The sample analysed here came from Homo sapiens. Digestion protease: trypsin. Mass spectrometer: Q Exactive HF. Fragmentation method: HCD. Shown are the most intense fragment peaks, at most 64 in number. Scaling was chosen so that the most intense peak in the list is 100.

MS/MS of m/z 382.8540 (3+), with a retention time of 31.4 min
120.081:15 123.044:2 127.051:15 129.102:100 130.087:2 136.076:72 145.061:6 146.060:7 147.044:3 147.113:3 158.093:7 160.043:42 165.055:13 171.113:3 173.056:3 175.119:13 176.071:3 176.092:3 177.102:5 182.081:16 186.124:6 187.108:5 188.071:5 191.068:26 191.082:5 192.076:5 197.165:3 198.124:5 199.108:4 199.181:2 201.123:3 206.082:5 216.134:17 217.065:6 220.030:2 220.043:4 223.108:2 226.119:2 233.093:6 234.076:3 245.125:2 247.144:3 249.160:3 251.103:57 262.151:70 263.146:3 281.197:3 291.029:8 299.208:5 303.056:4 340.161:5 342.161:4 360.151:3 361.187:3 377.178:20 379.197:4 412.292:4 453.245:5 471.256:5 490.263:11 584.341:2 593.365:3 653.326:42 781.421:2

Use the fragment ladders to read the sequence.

Precursor m/z = 382.8540, charge = 3+, neutral mass = 1145.540 Da.

With water plus a proton (19.018) as the starting point, the y ladder from the C-terminus reads:
y1 175.119: +156.101 = R
y2 262.151: +87.032 = S
y3 377.178: +115.027 = D
y4 490.263: +113.085 = L/I
y5 653.326: +163.063 = Y
y6 781.421: +128.095 = K
Whole peptide (MH+) minus the last y ion: 365.13 = residues not identified by this step

Sequence with mass gaps: [gap 365.13]KYLDSR. Any L could be I.

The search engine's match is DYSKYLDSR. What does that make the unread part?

- DYS: calculated 365.122, observed 365.13
Calculated mass 1145.535 Da; observed 1145.540 Da.

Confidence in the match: firm
Fragment matches: Y immonium 136.076, y1-NH3 158.093, y1 175.119, int. SK-H2O 198.124, int. SK 216.134, y2-NH3 245.125, a2 251.103, y2 262.151, y3-NH3 360.151, int. YSK-H2O 361.187, y3 377.178, int. YSK 379.197, y4 490.263, y5 653.326, y6 781.421